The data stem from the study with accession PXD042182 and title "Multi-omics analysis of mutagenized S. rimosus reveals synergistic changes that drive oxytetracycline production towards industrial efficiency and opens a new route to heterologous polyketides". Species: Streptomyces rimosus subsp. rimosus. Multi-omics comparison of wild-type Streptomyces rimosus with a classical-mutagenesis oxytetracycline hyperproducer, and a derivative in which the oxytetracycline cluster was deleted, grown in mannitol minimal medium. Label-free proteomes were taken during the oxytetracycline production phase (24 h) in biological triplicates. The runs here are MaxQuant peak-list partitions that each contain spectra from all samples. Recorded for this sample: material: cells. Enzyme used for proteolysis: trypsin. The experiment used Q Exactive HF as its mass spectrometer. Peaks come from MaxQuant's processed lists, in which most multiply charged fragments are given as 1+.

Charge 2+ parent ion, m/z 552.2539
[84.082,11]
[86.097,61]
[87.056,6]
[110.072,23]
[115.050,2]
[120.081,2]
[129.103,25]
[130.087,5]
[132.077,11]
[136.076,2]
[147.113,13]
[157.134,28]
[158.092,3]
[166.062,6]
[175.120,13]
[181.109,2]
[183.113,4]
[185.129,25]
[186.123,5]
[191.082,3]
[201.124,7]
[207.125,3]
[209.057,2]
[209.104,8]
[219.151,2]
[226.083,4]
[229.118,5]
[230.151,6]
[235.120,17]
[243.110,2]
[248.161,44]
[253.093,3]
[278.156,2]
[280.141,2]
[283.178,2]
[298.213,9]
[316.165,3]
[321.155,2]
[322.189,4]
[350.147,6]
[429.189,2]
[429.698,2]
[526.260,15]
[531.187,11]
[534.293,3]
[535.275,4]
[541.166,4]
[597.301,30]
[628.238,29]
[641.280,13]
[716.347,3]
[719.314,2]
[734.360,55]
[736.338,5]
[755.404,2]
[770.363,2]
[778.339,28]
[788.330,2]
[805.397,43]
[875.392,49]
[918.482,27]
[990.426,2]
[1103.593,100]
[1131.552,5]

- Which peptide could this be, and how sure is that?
  IDPHDYDTK
Est. probability: 0.99
Also possible: none in contention

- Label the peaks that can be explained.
  147.113: y1 | 248.161: y2 | 641.280: y5 | 778.339: y6 | 875.392: y7 | 990.426: y8 | 229.118: b2 | 129.103: y1-H2O | 130.087: y1-NH3 | 230.151: y2-H2O | 201.124: a2 | 350.147: int. DPH | 531.187: int. HDYD | 628.238: int. PHDYD | 84.082: imm(K-NH3) | 86.097: imm(L/I) | 110.072: imm(H) | 136.076: imm(Y)

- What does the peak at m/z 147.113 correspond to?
  m/z 147.113 corresponds to y1, i.e. the last residue (K), charge 1+.